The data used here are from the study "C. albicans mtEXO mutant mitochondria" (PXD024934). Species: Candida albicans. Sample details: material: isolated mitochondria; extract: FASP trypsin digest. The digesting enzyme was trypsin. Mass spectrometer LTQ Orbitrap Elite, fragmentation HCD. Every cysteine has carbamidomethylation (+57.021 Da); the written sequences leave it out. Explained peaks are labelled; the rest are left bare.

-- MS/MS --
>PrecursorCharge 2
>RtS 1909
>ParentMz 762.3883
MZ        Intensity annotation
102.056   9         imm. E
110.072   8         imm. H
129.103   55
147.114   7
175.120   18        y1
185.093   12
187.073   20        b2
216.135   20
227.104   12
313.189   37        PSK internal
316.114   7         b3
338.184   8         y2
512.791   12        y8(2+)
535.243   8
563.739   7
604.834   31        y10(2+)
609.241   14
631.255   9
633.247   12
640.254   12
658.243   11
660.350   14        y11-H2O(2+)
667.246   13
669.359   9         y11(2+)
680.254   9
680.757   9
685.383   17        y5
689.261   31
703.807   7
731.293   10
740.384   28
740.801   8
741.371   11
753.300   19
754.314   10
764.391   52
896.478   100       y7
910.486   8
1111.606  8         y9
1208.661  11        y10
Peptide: ADEPSKPNPHLYR (99%)
PTMs: none
Share of listed intensity explained: 44%
Bonds covered: 8 of 12
Source protein: Dolichyl-diphosphooligosaccharide--protein glycosyltransferase subunit WBP1 (WBP1, A0A1D8PF22)
Residues: 273-285
Taxon: Candida albicans
Neutral mass: 1522.762 Da
Order not shown by the fragments: A1-D2, P7-N8, P9-L11